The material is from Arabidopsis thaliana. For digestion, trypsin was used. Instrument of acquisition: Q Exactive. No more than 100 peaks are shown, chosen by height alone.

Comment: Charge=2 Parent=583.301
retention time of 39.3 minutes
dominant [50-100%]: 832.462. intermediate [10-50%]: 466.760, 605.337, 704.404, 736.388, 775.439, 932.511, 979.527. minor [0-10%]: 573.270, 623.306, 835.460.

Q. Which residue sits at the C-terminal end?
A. K, that is, lysine.

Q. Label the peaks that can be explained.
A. 605.337 = y5; 704.404 = y6; 775.439 = y7; 832.462 = y8; 979.527 = y9

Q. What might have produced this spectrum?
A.
  ADFGAVMDVLK, 99%
Probably co-isolated: SFPVLFDVDK, 2+, precursor 583.81. Ions: 623.306 = y5; 736.388 = y6; 835.460 = y7; 932.511 = y8